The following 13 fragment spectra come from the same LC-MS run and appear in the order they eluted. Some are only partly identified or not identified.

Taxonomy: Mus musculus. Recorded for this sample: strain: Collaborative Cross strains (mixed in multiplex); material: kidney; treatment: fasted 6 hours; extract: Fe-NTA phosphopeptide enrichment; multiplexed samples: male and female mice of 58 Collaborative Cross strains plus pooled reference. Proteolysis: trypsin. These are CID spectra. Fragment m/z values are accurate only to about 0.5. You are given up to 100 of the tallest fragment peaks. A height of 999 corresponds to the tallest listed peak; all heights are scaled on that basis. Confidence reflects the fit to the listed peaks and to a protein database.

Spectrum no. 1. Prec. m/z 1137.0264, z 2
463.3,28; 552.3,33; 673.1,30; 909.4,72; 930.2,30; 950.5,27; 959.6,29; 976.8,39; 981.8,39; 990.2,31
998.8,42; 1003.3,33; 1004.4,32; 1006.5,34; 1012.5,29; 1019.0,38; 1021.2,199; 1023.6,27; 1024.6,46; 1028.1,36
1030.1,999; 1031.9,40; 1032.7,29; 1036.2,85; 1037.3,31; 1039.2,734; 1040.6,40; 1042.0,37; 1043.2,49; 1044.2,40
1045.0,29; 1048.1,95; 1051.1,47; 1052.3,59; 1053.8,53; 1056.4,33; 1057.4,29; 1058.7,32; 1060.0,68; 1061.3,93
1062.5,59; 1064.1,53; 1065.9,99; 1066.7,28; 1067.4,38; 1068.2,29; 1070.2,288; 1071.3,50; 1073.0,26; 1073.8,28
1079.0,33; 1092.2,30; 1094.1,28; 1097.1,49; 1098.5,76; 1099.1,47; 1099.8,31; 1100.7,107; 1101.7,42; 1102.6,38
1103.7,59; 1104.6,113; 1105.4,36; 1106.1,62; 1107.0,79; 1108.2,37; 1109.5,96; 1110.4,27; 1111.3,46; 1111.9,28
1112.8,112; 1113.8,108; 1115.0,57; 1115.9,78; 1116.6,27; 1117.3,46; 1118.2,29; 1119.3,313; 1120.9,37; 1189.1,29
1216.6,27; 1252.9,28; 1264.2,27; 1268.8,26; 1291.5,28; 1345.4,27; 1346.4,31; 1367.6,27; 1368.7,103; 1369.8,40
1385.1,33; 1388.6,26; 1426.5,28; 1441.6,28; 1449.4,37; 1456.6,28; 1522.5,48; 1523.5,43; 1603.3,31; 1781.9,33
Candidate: (tmtpro)-ASS(ph)HSS(ph)QSQGGGSVTK(tmtpro)
Assignment confidence: 25%
Next best: (tmtpro)-ASSHS(ph)S(ph)QSQGGGSVTK(tmtpro), 15%; (tmtpro)-ASS(ph)HS(ph)SQSQGGGSVTK(tmtpro), 15%; (tmtpro)-AS(ph)S(ph)HSSQSQGGGSVTK(tmtpro), 10%; none of these, 35%
These differ only in where the modification sits.
Precursor neutral mass: 2272.038 Da
Fragment annotation under the best match: b2 (463.3) | y2 (552.3) | y7 (909.4) | b6-H2O (1003.3) | b6 (1021.2) | b9-H2O (1346.4)

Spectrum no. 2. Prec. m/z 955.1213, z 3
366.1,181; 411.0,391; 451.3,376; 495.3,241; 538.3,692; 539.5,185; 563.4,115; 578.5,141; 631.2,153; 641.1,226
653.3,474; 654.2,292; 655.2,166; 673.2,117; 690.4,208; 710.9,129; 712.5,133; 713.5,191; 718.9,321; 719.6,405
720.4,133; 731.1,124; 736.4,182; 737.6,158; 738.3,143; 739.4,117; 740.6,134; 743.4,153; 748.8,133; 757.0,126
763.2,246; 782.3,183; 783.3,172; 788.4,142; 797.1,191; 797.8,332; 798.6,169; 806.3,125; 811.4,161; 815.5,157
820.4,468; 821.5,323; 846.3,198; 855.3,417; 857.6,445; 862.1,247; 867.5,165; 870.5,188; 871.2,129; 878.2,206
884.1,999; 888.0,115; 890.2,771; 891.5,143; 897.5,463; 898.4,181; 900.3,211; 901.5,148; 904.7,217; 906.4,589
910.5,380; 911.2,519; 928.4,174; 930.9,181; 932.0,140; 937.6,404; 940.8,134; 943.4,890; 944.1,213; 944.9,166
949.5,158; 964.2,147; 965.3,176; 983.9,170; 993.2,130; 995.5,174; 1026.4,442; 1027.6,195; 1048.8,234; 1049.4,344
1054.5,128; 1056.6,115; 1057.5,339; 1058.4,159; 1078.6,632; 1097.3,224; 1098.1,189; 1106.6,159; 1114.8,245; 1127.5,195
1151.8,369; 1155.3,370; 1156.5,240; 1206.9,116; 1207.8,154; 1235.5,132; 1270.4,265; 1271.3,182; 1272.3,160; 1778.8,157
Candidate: (tmtpro)-EEEEQPSTSATQSS(ph)PAPGQSK(tmtpro)
Assignment confidence: 80%
Next best: (tmtpro)-EEEEQPSTSATQS(ph)SPAPGQSK(tmtpro), 10%
These differ only in where the modification sits.
Precursor neutral mass: 2862.342 Da
Fragment annotation under the best match: y1 (451.3) | y2 (538.3) | y8++ (578.5) | y11++ (736.4) | b11-H2O++ (738.3) | b12++ (811.4) | y13++ (815.5) | y5 (820.4) | b13++ (855.3) | y6 (891.5) | y8-H3PO4 (1057.5) | y8-H3PO4 isotope (1058.4)

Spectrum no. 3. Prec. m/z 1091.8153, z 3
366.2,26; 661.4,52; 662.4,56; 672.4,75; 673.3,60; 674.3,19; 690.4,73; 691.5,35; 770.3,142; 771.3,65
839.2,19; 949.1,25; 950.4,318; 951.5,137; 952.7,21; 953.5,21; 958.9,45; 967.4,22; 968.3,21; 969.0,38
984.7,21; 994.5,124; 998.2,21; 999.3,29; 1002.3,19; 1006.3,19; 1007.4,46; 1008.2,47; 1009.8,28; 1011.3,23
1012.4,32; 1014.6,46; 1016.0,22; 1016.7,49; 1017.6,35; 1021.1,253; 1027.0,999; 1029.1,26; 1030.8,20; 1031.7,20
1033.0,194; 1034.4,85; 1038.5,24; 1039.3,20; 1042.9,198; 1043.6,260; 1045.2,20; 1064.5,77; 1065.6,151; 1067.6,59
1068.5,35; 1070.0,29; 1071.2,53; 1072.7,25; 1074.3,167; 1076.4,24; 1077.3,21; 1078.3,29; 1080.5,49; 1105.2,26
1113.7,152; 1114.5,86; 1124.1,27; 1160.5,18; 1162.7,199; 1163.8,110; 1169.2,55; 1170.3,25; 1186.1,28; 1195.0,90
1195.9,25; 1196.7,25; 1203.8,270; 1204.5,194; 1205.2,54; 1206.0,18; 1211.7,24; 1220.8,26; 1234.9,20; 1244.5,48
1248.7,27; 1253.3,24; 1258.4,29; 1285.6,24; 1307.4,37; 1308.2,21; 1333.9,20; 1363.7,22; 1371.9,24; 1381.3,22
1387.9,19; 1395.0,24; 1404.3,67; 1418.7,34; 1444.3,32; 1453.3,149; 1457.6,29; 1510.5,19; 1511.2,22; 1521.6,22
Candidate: (tmtpro)-LQDSSDPDTGSEEEVSSRLS(ph)PPHS(ph)PR
Assignment confidence: 90%
Precursor mass error: +1.4 ppm | Matched intensity: 23% | Precursor neutral mass: 3272.424 Da | Residues whose order the peaks leave open: L1-D3, S4-D6, P7-S17, R18-L19, P21-R26
Fragment annotation: b3 (661.4) | y6-H3PO4 (672.4) | y6 (770.3) | y6 isotope (771.3) | b6 (950.4) | b6 isotope (951.5) | b17++ (1034.4) | y20-H3PO4++ or y19++ (1113.7) | y20++ or b8 (1162.7) | b19++ (1169.2) | b20-H3PO4++ (1203.8)

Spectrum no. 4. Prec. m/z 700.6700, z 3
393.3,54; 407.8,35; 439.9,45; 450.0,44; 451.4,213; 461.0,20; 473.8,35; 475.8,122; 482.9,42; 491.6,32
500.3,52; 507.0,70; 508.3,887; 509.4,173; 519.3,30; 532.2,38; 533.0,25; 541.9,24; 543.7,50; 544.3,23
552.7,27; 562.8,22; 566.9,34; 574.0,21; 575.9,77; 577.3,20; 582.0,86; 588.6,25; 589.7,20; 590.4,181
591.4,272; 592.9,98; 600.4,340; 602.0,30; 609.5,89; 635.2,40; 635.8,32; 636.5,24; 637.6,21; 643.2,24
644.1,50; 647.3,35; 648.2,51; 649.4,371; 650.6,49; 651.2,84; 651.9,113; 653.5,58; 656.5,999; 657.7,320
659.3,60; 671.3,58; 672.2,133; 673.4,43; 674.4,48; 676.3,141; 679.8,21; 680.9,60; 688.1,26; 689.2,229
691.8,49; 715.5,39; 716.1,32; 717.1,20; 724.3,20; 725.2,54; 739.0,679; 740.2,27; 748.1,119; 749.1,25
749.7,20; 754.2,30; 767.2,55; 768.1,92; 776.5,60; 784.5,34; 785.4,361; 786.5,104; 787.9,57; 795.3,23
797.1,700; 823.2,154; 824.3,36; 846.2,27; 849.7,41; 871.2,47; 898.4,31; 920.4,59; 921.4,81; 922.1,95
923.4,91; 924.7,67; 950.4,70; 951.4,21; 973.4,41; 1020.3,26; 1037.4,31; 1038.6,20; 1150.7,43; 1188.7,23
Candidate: (tmtpro)-DSC(cam)SS(ph)PPSLNYGK(tmtpro)
Assignment confidence: 50%
Next best: (tmtpro)-DS(ph)C(cam)SSPPSLNYGK(tmtpro), 45%; (tmtpro)-DSC(cam)S(ph)SPPSLNYGK(tmtpro), 5%
These differ only in where the modification sits.
Precursor neutral mass: 2098.988 Da
Fragment annotation under the best match: y1 (451.4) | y2 (508.3) | y8++ (590.4) | b8-H2O++ (592.9) | b9-H3PO4++ (609.5) | b9-H2O++ or b3-H2O (649.4) | y3 (671.3) | b11-H3PO4++ (748.1) | y4 (785.4) | y4 isotope (786.5) | b11++ (797.1) | b5-H3PO4 (823.2) | b5-H3PO4 isotope (824.3) | b6-H3PO4 (920.4) | b5 (921.4)

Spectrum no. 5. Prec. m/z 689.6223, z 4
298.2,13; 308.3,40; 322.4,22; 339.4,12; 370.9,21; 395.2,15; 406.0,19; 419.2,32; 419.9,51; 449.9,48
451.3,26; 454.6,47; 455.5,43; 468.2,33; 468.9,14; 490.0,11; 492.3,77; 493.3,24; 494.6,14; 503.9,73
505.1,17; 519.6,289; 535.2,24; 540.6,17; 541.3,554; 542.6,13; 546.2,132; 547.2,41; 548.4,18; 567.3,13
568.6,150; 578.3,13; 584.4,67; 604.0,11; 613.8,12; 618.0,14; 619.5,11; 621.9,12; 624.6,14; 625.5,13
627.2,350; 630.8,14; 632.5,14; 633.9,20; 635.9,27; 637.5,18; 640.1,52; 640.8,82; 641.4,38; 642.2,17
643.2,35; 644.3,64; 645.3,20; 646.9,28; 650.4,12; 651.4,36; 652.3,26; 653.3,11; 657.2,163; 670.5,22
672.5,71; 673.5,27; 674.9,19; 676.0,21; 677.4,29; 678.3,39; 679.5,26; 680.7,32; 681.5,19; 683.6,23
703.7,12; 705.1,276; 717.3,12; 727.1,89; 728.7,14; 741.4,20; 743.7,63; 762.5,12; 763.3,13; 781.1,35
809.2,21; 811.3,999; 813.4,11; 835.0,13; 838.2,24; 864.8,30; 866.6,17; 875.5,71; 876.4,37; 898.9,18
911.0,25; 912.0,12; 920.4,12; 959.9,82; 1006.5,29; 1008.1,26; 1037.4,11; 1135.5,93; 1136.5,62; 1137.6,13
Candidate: (tmtpro)-SAT(ph)PPPAEPASLPQEPPK(tmtpro)PR
Assignment confidence: 75%
Next best: (tmtpro)-S(ph)ATPPPAEPASLPQEPPK(tmtpro)PR, 20%
These differ only in where the modification sits.
Precursor neutral mass: 2754.460 Da
Fragment annotation under the best match: b8-H3PO4++ (519.6) | y12+++ (541.3) | b3-H3PO4 (546.2) | b3-H3PO4 isotope (547.2) | y8++ (627.2) | b3 (644.3) | b3 isotope (645.3) | b11-H3PO4++ (646.9) | y17+++ (705.1) | y10++ (727.1) | y12++ (811.3) | y13++ (875.5) | y14++ (911.0) | y15++ (959.9) | b7 (1006.5) | y16++ (1008.1) | b8 (1135.5) | b8 isotope (1136.5)

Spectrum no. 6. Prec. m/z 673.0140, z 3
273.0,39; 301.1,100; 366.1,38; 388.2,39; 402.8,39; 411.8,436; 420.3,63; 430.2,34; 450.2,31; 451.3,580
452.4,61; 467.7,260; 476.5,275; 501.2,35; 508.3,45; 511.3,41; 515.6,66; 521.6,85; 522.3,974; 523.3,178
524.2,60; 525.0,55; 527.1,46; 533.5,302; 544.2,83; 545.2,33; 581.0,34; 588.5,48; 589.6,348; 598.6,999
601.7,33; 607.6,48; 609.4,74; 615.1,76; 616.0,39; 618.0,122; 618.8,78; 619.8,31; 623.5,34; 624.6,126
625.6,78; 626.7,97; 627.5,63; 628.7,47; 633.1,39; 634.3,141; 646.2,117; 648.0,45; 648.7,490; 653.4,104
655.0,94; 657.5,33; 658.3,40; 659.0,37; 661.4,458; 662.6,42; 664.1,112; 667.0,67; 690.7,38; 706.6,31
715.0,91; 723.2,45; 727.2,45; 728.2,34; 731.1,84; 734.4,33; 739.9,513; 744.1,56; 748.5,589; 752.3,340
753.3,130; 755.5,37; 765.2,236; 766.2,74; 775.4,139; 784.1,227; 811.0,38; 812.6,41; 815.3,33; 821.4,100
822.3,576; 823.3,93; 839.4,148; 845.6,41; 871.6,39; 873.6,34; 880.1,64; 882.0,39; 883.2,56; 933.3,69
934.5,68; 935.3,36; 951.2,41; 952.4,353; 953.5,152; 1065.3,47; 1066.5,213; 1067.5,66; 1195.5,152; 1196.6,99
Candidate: (tmtpro)-GNIYSLNEGY(ph)AK(tmtpro)
Assignment confidence: 99%
Precursor mass error: -0.6 ppm | Matched intensity: 57% | Precursor neutral mass: 2016.020 Da | Residues whose order the peaks leave open: G1-I3
Fragment annotation: y4++ (411.8) | y1 (451.3) | y1 isotope (452.4) | b6-H2O++ (467.7) | y2 (522.3) | y2 isotope (523.3) | y6++ (533.5) | b8++ (598.6) | b9-H2O++ (618.0) | b9++ (626.7) | y9++ (715.0) | b4-H2O (734.4) | b10++ (748.5) | b4 (752.3) | b4 isotope (753.3) | y3 (765.2) | y3 isotope (766.2) | b11++ (784.1) | b5-H2O (821.4) | y4 (822.3) | y4 isotope (823.3) | b5 (839.4) | b6 (952.4) | b6 isotope (953.5) | y6 (1065.3) | b7 (1066.5) | b7 isotope (1067.5) | b8 (1195.5) | b8 isotope (1196.6)

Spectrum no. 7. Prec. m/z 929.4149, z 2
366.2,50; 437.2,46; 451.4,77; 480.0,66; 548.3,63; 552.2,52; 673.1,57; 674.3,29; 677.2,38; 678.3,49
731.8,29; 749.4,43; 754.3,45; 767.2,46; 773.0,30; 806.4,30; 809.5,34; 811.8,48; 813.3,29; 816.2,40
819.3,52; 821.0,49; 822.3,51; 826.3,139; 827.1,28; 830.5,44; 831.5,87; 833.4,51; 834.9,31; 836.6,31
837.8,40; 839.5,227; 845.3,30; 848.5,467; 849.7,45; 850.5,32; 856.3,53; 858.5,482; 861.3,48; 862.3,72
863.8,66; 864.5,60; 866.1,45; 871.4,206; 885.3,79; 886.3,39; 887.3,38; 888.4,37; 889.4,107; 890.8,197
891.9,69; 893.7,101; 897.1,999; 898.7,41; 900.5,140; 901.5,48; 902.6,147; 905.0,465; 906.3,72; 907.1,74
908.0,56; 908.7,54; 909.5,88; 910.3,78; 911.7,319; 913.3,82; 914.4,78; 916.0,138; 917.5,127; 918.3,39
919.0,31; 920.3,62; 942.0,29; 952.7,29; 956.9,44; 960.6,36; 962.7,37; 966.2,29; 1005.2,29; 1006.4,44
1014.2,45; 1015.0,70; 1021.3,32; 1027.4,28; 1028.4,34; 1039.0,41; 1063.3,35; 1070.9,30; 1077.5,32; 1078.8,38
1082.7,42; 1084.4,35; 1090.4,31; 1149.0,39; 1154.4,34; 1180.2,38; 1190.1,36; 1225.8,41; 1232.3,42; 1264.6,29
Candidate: (tmtpro)-M(ox)LLASTS(ph)SDDFDR
Assignment confidence: 45%
Next best: (tmtpro)-M(ox)LLAS(ph)TSSDDFDR, 20%; (tmtpro)-M(ox)LLAST(ph)SSDDFDR, 20%; (tmtpro)-M(ox)LLASTSS(ph)DDFDR, 5%
These differ only in where the modification sits.
Precursor neutral mass: 1856.815 Da
Fragment annotation under the best match: y3 (437.2) | y4 (552.2) | b3 (678.3) | b4 (749.4) | y6 (754.3) | a6 (909.5) | b7-H3PO4 (1006.4)

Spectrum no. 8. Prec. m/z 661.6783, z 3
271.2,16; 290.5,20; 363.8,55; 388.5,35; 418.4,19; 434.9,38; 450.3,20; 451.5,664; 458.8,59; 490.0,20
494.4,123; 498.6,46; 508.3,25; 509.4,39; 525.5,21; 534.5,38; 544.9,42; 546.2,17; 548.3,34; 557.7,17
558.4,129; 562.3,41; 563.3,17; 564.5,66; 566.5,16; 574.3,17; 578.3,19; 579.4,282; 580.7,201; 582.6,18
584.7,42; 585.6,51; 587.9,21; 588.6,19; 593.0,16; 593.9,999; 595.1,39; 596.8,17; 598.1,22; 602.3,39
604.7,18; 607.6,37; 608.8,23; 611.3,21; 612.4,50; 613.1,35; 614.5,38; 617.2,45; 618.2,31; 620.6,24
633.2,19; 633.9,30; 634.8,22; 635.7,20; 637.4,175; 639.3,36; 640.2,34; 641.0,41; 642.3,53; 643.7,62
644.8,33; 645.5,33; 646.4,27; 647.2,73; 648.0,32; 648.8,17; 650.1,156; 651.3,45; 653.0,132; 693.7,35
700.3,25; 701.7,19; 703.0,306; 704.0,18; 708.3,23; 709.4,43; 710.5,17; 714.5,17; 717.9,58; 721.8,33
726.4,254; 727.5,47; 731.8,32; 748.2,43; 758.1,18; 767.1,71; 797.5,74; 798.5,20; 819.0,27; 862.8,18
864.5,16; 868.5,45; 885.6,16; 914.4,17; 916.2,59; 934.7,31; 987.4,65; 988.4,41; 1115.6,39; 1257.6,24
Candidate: (tmtpro)-DFT(ph)PAAQAAFQK(tmtpro)
Assignment confidence: 99%
Precursor mass error: -1.5 ppm | Matched intensity: 52% | Precursor neutral mass: 1982.013 Da | Residues whose order the peaks leave open: D1-A5
Fragment annotation: y1 (451.5) | b6++ (494.4) | b7-H3PO4++ (509.4) | y7++ (534.5) | b8-H3PO4++ (544.9) | b7++ (558.4) | y2 (579.4) | b8++ (593.9) | b10++ (703.0) | b11-H3PO4++ (717.9) | y3 (726.4) | y3 isotope (727.5) | y4 (797.5) | y4 isotope (798.5) | y5 (868.5) | b6 (987.4) | b6 isotope (988.4) | b7 (1115.6) | b9 (1257.6)

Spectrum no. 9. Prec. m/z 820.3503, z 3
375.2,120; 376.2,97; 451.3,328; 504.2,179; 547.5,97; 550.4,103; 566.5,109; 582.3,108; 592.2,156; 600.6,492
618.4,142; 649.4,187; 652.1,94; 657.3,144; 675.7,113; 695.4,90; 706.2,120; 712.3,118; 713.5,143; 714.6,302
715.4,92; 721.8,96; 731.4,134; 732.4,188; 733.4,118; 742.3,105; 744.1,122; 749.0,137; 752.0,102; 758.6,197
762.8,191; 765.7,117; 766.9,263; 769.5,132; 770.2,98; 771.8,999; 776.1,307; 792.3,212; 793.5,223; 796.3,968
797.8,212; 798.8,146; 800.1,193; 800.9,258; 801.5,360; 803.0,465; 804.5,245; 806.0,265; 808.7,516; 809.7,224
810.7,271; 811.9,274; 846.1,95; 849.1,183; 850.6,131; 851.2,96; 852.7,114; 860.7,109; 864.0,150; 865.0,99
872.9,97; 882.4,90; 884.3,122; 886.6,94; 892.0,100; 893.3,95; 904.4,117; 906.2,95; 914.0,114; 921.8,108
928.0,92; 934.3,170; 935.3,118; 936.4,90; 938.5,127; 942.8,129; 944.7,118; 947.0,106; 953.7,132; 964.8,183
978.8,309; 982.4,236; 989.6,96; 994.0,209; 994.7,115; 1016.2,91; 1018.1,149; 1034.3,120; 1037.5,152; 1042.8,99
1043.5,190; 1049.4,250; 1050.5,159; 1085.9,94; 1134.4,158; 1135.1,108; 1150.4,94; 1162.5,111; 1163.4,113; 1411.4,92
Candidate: (tmtpro)-NFS(ph)C(cam)GSMELDDSDLESLR
Assignment confidence: 65%
Next best: (tmtpro)-NFSC(cam)GS(ph)MELDDSDLESLR, 30%
These differ only in where the modification sits.
Precursor neutral mass: 2458.029 Da
Fragment annotation under the best match: y3 (375.2) | y4 (504.2) | b10-H3PO4++ (714.6) | y6 (732.4) | b11-H3PO4++ (771.8) | y15++ (864.0) | b13-H3PO4++ (872.9) | b4 (893.3) | b13++ (921.8) | y8 (934.3) | y8 isotope (935.3) | b14++ (978.8) | b15-H3PO4++ (994.0) | b6 or b16-H3PO4++ (1037.5) | y9 (1049.4) | y9 isotope (1050.5) | b7-H2O (1150.4) | y10 (1162.5)

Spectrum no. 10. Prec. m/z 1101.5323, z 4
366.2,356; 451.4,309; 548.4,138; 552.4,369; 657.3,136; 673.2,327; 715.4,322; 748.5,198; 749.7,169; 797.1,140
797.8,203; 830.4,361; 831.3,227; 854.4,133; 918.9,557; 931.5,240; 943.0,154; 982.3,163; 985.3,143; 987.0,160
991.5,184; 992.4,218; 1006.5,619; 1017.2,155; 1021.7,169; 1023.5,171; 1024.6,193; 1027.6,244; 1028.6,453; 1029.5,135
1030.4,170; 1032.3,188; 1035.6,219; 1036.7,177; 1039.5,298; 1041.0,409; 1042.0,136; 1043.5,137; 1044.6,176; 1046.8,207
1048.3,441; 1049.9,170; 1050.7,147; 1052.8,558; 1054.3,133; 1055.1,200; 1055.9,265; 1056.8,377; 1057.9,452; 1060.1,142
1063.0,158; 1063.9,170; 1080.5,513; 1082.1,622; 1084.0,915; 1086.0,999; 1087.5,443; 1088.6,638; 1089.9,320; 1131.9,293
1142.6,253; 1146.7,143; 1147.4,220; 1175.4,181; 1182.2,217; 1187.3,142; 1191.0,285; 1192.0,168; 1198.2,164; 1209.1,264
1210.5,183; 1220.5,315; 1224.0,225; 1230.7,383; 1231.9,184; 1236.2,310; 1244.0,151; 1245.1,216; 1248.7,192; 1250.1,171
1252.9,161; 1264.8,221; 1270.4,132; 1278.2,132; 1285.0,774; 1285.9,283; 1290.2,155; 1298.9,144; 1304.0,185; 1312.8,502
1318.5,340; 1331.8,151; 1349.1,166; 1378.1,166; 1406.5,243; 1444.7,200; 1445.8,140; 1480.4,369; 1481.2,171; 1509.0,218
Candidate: (tmtpro)-LHSS(ph)NPNLC(cam)ADIEFQTPPSHLTDPLESSTDYTK(tmtpro)
Assignment confidence: 50%
Next best: (tmtpro)-LHS(ph)SNPNLC(cam)ADIEFQTPPSHLTDPLESSTDYTK(tmtpro), 45%
These differ only in where the modification sits.
Precursor neutral mass: 4402.100 Da
Fragment annotation under the best match: y1 (451.4) | y2 (552.4) | y3 (715.4) | b11-H3PO4++ (748.5) | y4 (830.4) | y4 isotope (831.3) | y5 (931.5) | y16++ (1048.3) | y18++ (1147.4) | b19-H3PO4++ (1198.2) | y20++ or b31+++ (1285.0) | b32+++ (1318.5) | y21++ (1349.1) | y10 (1444.7) | y10 isotope (1445.8) | b23++ (1480.4)

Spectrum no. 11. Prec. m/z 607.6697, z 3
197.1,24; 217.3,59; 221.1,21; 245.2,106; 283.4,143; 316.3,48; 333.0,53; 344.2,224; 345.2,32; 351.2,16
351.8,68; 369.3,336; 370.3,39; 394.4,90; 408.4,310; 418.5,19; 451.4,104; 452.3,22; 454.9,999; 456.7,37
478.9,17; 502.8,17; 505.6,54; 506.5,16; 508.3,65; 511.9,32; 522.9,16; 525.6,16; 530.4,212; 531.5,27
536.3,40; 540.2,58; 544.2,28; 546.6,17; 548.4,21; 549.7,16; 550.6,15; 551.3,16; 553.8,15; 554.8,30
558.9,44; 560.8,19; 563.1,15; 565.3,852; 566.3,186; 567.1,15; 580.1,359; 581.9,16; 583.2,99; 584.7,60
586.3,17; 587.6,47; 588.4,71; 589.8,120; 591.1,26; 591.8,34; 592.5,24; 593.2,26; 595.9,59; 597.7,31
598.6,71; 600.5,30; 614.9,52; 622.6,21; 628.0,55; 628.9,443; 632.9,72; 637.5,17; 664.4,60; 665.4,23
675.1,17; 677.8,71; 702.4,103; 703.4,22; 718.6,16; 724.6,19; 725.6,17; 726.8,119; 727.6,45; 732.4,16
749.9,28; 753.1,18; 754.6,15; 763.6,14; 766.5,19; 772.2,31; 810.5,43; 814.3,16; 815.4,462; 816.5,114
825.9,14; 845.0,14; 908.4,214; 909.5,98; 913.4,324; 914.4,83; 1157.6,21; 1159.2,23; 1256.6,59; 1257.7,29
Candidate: (tmtpro)-LS(ph)QSIPFVPVPPR
Assignment confidence: 55%
Next best: (tmtpro)-LSQS(ph)IPFVPVPPR, 45%
These differ only in where the modification sits.
Precursor neutral mass: 1819.987 Da
Fragment annotation under the best match: y5++ (283.4) | y3 (369.3) | y3 isotope (370.3) | y8++ (454.9) | b6-H3PO4++ (456.7) | b7-H3PO4++ (530.4) | y10++ (554.8) | y5 (565.3) | y5 isotope (566.3) | b8-H3PO4++ (580.1) | b8++ (628.9) | y6 (664.4) | y6 isotope (665.4) | y12++ or b4-H3PO4 (702.4) | b10++ or b11-H3PO4++ (726.8) | b5-H3PO4 (815.4) | b5-H3PO4 isotope (816.5) | y8 (908.4) | y8 isotope (909.5) | b5 (913.4) | b5 isotope (914.4) | b7 (1157.6) | b8 (1256.6) | b8 isotope (1257.7)

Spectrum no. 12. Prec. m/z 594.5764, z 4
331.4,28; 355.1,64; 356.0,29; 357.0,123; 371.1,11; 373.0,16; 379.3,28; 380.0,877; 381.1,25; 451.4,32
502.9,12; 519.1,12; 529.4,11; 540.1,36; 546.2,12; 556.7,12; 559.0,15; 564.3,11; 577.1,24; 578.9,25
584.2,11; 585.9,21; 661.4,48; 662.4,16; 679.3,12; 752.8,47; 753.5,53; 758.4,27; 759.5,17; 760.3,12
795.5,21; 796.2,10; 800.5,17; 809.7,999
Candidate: (tmtpro)-RDSLDLAS(ph)DFLPPIK(tmtpro)
Assignment confidence: 95%
Precursor mass error: -1.2 ppm | Matched intensity: 75% | Precursor neutral mass: 2374.276 Da | Residues whose order the peaks leave open: R1-F10, P13-I14
Fragment annotation: y3++ (331.4) | y4++ (380.0) | y1 (451.4) | y3 (661.4) | y3 isotope (662.4) | b10++ (752.8) | b11++ (809.7)

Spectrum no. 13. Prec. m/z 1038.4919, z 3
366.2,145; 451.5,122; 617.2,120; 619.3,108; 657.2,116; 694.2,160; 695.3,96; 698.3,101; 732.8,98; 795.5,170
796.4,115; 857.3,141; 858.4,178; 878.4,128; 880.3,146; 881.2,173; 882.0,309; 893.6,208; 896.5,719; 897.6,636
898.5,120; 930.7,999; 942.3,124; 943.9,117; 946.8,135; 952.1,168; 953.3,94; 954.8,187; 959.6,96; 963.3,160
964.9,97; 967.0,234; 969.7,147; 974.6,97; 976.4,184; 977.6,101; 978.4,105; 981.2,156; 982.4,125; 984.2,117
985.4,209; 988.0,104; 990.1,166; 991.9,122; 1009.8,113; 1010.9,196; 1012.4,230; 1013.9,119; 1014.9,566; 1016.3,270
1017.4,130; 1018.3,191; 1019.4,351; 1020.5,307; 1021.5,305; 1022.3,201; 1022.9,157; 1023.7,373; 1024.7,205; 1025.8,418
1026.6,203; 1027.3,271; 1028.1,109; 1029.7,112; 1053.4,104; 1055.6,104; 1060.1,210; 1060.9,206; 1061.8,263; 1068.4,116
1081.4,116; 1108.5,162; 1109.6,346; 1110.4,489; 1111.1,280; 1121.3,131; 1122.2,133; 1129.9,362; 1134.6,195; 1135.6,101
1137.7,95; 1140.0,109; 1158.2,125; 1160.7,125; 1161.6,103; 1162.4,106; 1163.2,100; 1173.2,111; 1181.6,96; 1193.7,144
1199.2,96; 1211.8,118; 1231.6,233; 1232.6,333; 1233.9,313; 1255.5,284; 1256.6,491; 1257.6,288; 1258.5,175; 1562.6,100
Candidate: (tmtpro)-VDYLTPDFPSLS(ph)YPNYYTLM(ox)TGR
Assignment confidence: 80%
Next best: (tmtpro)-VDYLTPDFPS(ph)LSYPNYYTLM(ox)TGR, 15%
These differ only in where the modification sits.
Precursor neutral mass: 3112.454 Da
Fragment annotation under the best match: y6 (694.2) | b4 (795.5) | y7 (857.3) | b5-H2O (878.4) | y14++ or y15-H3PO4++ (881.2) | b5 (896.5) | b7 (1108.5) | y18++ (1109.6) | y9 (1134.6) | y9 isotope (1135.6) | y10 (1231.6)